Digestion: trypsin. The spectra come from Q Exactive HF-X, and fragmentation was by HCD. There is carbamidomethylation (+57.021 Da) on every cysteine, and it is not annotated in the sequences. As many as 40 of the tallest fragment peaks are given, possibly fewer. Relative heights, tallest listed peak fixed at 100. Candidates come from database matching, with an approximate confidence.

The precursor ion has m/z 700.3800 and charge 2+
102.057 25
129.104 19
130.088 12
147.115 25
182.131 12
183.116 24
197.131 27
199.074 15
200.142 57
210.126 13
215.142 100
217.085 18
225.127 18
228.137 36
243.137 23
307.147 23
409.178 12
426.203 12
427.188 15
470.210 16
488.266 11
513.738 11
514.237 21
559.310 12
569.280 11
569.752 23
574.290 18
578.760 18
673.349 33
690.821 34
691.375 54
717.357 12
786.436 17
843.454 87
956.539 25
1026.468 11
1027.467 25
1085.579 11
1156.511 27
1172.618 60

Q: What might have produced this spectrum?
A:
#1 QVSELGLNAQQGR [99%]

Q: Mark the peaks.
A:
- 488.266: y4+
- 559.310: y5+
- 673.349: y6+
- 786.436: y7+
- 843.454: y8+
- 956.539: y9+
- 1085.579: y10+
- 1172.618: y11+
- 228.137: b2+
- 210.126: b2-H2O+
- 426.203: b4-H2O+
- 427.188: b4-NH3+
- 200.142: a2+
- 691.375: precursor-H2O++
- 199.074: internal-SE-H2O
- 215.142: internal-EL-CO
- 217.085: internal-SE
- 225.127: internal-EL-H2O
- 243.137: internal-EL
- 102.057: imm E